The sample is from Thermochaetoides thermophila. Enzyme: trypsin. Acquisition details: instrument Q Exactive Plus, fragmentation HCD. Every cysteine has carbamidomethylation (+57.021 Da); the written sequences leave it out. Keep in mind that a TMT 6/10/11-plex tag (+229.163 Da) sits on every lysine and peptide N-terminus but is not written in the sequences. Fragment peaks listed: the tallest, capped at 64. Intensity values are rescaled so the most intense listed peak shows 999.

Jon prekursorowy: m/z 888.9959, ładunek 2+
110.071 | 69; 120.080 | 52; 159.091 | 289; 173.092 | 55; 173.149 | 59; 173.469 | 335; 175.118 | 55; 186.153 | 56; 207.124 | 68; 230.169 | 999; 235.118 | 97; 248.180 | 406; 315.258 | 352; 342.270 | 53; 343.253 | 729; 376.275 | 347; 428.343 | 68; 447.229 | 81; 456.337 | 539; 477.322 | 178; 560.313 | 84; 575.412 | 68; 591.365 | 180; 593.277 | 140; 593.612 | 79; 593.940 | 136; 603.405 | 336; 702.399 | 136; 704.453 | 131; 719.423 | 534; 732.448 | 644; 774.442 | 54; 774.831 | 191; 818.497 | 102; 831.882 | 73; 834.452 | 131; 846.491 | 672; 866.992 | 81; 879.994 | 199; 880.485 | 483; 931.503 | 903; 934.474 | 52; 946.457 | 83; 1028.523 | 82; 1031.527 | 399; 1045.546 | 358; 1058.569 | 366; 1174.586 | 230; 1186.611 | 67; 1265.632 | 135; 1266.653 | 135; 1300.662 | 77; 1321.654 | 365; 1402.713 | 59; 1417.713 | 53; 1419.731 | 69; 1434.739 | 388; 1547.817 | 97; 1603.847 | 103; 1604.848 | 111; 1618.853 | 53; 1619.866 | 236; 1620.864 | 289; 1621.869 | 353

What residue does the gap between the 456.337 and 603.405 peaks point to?
The two peaks differ by 147.068; this matches phenylalanine (F), residue mass 147.068.

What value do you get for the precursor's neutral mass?
The neutral mass is 1775.977 Da, from (m/z − 1.00728) × 2.

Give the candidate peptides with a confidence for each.
ILFENPDQNTK
Probability: 99%

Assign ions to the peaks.
m/z 230.169: tag ion
m/z 931.503: y6
m/z 343.253: b1
m/z 846.491: b5
m/z 732.448: b4
m/z 456.337: b2
m/z 719.423: y4
m/z 880.485: prec-NH3^2+
m/z 1434.739: y10
m/z 1058.569: b7
m/z 1321.654: y9
m/z 1045.546: y7
m/z 315.258: a1
m/z 376.275: y1
m/z 603.405: b3
m/z 1174.586: y8
m/z 879.994: prec-H2O^2+
m/z 591.365: y3
m/z 477.322: y2
m/z 702.399: y4-NH3
m/z 704.453: a4
m/z 834.452: y5
m/z 818.497: a5
m/z 1028.523: y7-NH3
m/z 1300.662: b9
m/z 428.343: a2
m/z 575.412: a3
m/z 1417.713: y10-NH3
m/z 120.080: Imm-F

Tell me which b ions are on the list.
b1, b2, b3, b4, b5, b7 and b9.

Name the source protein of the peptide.
26S proteasome regulatory subunit 4 homolog (CTHT_0068820, G0SH60, Chaetomium thermophilum), residues 370 to 380.

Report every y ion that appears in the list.
y1, y2, y3, y4, y5, y6, y7, y8, y9 and y10.

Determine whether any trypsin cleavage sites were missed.
Missed sites: 0.